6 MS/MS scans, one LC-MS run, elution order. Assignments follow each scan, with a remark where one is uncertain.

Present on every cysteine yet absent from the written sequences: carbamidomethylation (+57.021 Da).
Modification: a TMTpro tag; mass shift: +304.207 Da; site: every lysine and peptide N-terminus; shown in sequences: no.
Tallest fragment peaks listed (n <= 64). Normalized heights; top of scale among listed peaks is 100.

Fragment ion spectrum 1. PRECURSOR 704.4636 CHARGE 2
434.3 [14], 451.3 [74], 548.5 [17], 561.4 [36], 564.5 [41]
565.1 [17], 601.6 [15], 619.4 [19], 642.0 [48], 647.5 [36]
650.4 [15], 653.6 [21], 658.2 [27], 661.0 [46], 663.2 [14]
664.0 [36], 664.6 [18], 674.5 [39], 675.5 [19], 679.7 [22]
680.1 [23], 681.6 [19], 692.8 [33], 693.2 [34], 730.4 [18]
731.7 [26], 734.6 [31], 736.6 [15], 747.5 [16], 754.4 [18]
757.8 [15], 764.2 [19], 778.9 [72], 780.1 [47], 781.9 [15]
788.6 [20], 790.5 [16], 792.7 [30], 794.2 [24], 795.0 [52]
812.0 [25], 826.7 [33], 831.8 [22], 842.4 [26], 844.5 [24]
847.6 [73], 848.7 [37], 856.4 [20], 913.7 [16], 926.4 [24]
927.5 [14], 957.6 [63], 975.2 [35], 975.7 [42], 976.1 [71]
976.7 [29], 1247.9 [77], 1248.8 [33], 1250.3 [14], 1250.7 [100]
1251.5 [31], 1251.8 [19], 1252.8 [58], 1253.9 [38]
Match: GAGAIGLLK
Assignment confidence: medium
Alternatives: none in contention
Observed mass: 1406.913 Da
Peak identities:
434.3 [14] (y1-NH3), 451.3 [74] (y1), 548.5 [17] (?), 561.4 [36] (b4), 564.5 [41] (y2)
565.1 [17] (?), 601.6 [15] (?), 619.4 [19] (?), 642.0 [48] (?), 647.5 [36] (?)
650.4 [15] (?), 653.6 [21] (?), 658.2 [27] (?), 661.0 [46] (?), 663.2 [14] (?)
664.0 [36] (?), 664.6 [18] (?), 674.5 [39] (b5), 675.5 [19] (b5 isotope), 679.7 [22] (?)
680.1 [23] (?), 681.6 [19] (?), 692.8 [33] (?), 693.2 [34] (?), 730.4 [18] (?)
731.7 [26] (?), 734.6 [31] (y4), 736.6 [15] (?), 747.5 [16] (?), 754.4 [18] (?)
757.8 [15] (?), 764.2 [19] (?), 778.9 [72] (?), 780.1 [47] (?), 781.9 [15] (?)
788.6 [20] (?), 790.5 [16] (?), 792.7 [30] (?), 794.2 [24] (?), 795.0 [52] (?)
812.0 [25] (?), 826.7 [33] (?), 831.8 [22] (?), 842.4 [26] (?), 844.5 [24] (b7)
847.6 [73] (y5), 848.7 [37] (y5 isotope), 856.4 [20] (?), 913.7 [16] (?), 926.4 [24] (?)
927.5 [14] (?), 957.6 [63] (b8), 975.2 [35] (?), 975.7 [42] (y7), 976.1 [71] (?)
976.7 [29] (?), 1247.9 [77] (?), 1248.8 [33] (?), 1250.3 [14] (?), 1250.7 [100] (?)
1251.5 [31] (?), 1251.8 [19] (?), 1252.8 [58] (?), 1253.9 [38] (?)

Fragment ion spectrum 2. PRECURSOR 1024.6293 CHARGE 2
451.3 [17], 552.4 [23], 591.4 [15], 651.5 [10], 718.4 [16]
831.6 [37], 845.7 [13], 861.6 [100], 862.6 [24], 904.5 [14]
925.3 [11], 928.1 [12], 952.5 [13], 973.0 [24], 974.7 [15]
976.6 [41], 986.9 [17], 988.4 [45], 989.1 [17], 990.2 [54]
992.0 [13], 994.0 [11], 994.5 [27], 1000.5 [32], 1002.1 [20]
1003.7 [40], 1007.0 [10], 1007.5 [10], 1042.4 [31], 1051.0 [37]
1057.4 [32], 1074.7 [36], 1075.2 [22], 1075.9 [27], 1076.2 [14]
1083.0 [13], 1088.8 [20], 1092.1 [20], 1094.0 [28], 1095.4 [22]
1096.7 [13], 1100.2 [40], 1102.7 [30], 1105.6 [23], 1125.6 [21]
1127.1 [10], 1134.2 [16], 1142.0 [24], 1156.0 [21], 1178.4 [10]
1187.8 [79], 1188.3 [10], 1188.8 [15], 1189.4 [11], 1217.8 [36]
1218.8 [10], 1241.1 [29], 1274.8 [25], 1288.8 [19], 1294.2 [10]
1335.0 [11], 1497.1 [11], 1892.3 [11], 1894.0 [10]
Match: VLSNIENLPLVTK
Assignment confidence: high
Alternatives: none in contention
Organism: Macaca mulatta
Observed mass: 2047.244 Da
Order not fixed by the main ion series: V1-N4, P9-L10
Peak identities:
451.3 [17] (y1), 552.4 [23] (y2), 591.4 [15] (?), 651.5 [10] (y3), 718.4 [16] (b4)
831.6 [37] (b5), 845.7 [13] (?), 861.6 [100] (y5), 862.6 [24] (y5 isotope), 904.5 [14] (?)
925.3 [11] (?), 928.1 [12] (?), 952.5 [13] (?), 973.0 [24] (?), 974.7 [15] (y6)
976.6 [41] (?), 986.9 [17] (?), 988.4 [45] (?), 989.1 [17] (?), 990.2 [54] (?)
992.0 [13] (?), 994.0 [11] (?), 994.5 [27] (?), 1000.5 [32] (?), 1002.1 [20] (?)
1003.7 [40] (?), 1007.0 [10] (?), 1007.5 [10] (?), 1042.4 [31] (?), 1051.0 [37] (?)
1057.4 [32] (?), 1074.7 [36] (b7), 1075.2 [22] (?), 1075.9 [27] (?), 1076.2 [14] (?)
1083.0 [13] (?), 1088.8 [20] (y7), 1092.1 [20] (?), 1094.0 [28] (?), 1095.4 [22] (?)
1096.7 [13] (?), 1100.2 [40] (?), 1102.7 [30] (?), 1105.6 [23] (?), 1125.6 [21] (?)
1127.1 [10] (?), 1134.2 [16] (?), 1142.0 [24] (?), 1156.0 [21] (?), 1178.4 [10] (?)
1187.8 [79] (b8), 1188.3 [10] (?), 1188.8 [15] (?), 1189.4 [11] (?), 1217.8 [36] (y8)
1218.8 [10] (y8 isotope), 1241.1 [29] (?), 1274.8 [25] (?), 1288.8 [19] (?), 1294.2 [10] (?)
1335.0 [11] (?), 1497.1 [11] (?), 1892.3 [11] (?), 1894.0 [10] (?)

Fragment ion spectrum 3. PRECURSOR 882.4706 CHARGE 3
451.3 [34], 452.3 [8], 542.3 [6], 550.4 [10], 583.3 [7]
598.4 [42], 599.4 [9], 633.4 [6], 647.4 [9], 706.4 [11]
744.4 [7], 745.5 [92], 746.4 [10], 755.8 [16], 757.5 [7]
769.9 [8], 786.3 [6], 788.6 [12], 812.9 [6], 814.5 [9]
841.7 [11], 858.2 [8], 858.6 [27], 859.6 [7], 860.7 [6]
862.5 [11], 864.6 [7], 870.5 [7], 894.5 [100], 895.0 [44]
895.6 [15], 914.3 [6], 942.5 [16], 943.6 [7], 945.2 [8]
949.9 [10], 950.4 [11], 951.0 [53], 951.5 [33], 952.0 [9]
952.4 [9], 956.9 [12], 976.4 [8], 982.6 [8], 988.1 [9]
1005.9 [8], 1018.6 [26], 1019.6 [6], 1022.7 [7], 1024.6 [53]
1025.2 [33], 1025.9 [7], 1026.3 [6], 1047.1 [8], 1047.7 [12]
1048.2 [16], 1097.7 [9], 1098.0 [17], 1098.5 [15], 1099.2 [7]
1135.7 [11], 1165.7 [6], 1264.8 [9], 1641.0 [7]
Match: NLDSNAVM[Oxidation]VM[Oxidation]VNYIFFK
Assignment confidence: high
Alternatives: none in contention
Observed mass: 2644.390 Da
Order not fixed by the main ion series: N1-D3, N5-V7, M10-V11
Peak identities:
451.3 [34] (y1), 452.3 [8] (y1 isotope), 542.3 [6] (?), 550.4 [10] (?), 583.3 [7] (b8 2+)
598.4 [42] (y2), 599.4 [9] (y2 isotope), 633.4 [6] (?), 647.4 [9] (b3), 706.4 [11] (b10 2+ or a4)
744.4 [7] (?), 745.5 [92] (y3), 746.4 [10] (y3 isotope), 755.8 [16] (b11 2+), 757.5 [7] (?)
769.9 [8] (?), 786.3 [6] (?), 788.6 [12] (?), 812.9 [6] (b12 2+), 814.5 [9] (y10 2+)
841.7 [11] (?), 858.2 [8] (?), 858.6 [27] (y4), 859.6 [7] (y4 isotope), 860.7 [6] (?)
862.5 [11] (?), 864.6 [7] (?), 870.5 [7] (?), 894.5 [100] (b13 2+), 895.0 [44] (?)
895.6 [15] (?), 914.3 [6] (?), 942.5 [16] (?), 943.6 [7] (?), 945.2 [8] (?)
949.9 [10] (?), 950.4 [11] (?), 951.0 [53] (b14 2+), 951.5 [33] (?), 952.0 [9] (?)
952.4 [9] (?), 956.9 [12] (y13 2+), 976.4 [8] (?), 982.6 [8] (?), 988.1 [9] (?)
1005.9 [8] (?), 1018.6 [26] (b7), 1019.6 [6] (b7 isotope), 1022.7 [7] (?), 1024.6 [53] (b15 2+)
1025.2 [33] (?), 1025.9 [7] (?), 1026.3 [6] (?), 1047.1 [8] (?), 1047.7 [12] (?)
1048.2 [16] (?), 1097.7 [9] (?), 1098.0 [17] (b16 2+), 1098.5 [15] (?), 1099.2 [7] (?)
1135.7 [11] (y6), 1165.7 [6] (b8), 1264.8 [9] (b9), 1641.0 [7] (?)

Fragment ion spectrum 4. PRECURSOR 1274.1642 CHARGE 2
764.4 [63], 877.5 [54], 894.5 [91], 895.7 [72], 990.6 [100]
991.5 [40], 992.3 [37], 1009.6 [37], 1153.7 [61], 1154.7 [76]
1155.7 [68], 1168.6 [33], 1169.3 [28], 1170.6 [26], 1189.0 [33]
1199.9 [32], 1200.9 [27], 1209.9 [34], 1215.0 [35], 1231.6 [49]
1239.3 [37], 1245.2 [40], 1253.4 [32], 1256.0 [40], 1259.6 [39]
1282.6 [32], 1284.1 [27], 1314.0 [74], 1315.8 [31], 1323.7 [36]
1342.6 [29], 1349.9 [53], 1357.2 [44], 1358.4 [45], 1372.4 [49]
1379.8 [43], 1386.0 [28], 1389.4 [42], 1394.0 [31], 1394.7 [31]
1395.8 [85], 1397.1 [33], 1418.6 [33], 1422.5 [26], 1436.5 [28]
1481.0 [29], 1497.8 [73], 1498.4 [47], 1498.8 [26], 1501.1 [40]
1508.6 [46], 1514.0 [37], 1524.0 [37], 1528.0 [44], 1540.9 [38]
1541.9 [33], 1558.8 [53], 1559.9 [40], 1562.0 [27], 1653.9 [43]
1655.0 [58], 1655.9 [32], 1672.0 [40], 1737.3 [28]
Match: SEENILYLLCNPWCK
Assignment confidence: fairly high
Alternatives: none in contention
Organism: Macaca mulatta
Observed mass: 2546.314 Da
Order not fixed by the main ion series: S1-N4, C10-N11, P12-K15
Peak identities:
764.4 [63] (b4), 877.5 [54] (b5), 894.5 [91] (y4), 895.7 [72] (?), 990.6 [100] (b6)
991.5 [40] (b6 isotope), 992.3 [37] (?), 1009.6 [37] (?), 1153.7 [61] (b7), 1154.7 [76] (?)
1155.7 [68] (?), 1168.6 [33] (y6), 1169.3 [28] (?), 1170.6 [26] (?), 1189.0 [33] (?)
1199.9 [32] (?), 1200.9 [27] (?), 1209.9 [34] (?), 1215.0 [35] (?), 1231.6 [49] (?)
1239.3 [37] (?), 1245.2 [40] (?), 1253.4 [32] (?), 1256.0 [40] (?), 1259.6 [39] (?)
1282.6 [32] (?), 1284.1 [27] (?), 1314.0 [74] (?), 1315.8 [31] (?), 1323.7 [36] (?)
1342.6 [29] (?), 1349.9 [53] (?), 1357.2 [44] (?), 1358.4 [45] (?), 1372.4 [49] (?)
1379.8 [43] (b9), 1386.0 [28] (?), 1389.4 [42] (?), 1394.0 [31] (?), 1394.7 [31] (y8)
1395.8 [85] (?), 1397.1 [33] (?), 1418.6 [33] (?), 1422.5 [26] (?), 1436.5 [28] (?)
1481.0 [29] (?), 1497.8 [73] (?), 1498.4 [47] (?), 1498.8 [26] (?), 1501.1 [40] (?)
1508.6 [46] (?), 1514.0 [37] (?), 1524.0 [37] (?), 1528.0 [44] (?), 1540.9 [38] (?)
1541.9 [33] (?), 1558.8 [53] (?), 1559.9 [40] (?), 1562.0 [27] (?), 1653.9 [43] (b11)
1655.0 [58] (?), 1655.9 [32] (?), 1672.0 [40] (?), 1737.3 [28] (?)

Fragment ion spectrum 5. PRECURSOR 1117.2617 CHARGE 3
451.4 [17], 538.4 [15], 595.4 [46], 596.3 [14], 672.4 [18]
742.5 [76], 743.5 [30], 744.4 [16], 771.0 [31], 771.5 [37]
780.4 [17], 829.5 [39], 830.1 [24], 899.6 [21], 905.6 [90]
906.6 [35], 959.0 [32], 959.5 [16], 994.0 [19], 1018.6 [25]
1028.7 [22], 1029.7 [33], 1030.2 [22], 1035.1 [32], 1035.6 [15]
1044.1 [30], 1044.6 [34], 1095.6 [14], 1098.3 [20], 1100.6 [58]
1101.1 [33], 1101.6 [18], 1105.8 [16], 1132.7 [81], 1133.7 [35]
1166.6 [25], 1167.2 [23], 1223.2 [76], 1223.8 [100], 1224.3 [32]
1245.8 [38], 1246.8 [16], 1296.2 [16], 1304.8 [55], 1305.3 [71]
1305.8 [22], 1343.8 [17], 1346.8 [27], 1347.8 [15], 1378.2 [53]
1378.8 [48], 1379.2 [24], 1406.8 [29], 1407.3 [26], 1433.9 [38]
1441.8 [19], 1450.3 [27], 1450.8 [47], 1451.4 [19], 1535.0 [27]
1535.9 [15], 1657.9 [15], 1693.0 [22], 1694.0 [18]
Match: none found
Observed mass: 3348.763 Da

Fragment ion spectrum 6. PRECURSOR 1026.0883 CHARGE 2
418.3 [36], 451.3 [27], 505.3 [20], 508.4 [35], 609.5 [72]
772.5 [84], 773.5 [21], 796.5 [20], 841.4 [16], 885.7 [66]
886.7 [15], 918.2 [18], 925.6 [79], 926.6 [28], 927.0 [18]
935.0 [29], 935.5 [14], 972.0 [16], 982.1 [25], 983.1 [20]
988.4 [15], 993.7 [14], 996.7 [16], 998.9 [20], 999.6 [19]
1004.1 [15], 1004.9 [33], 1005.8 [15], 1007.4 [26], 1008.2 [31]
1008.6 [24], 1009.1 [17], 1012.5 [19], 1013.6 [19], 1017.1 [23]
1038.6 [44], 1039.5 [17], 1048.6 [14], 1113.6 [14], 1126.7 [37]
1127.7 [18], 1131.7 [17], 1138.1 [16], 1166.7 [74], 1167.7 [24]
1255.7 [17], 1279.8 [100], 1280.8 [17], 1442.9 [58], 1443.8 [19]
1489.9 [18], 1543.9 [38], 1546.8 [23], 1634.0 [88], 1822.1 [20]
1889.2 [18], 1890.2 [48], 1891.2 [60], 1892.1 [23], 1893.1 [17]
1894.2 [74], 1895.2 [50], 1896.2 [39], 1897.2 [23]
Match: none found
Observed mass: 2050.162 Da

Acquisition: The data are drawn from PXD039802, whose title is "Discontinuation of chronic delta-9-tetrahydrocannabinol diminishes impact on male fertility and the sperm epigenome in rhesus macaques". Source species: Macaca mulatta. Adult male rhesus macaques consumed daily THC edibles with stepwise dose increases, then stopped THC; each animal served as its own control. Seminal fluid was sampled before THC, at moderate and heavy THC doses, and after discontinuation, and compared by TMT quantitative proteomics. Recorded for this sample: run type: fraction series; material: seminal fluid; mixed conditions: pre-THC, moderate THC, heavy THC and post-discontinuation samples plus pooled reference. Cleavage enzyme: trypsin. The instrument in this experiment was Orbitrap Fusion. Fragments were measured at unit resolution, so match them within 0.5 m/z.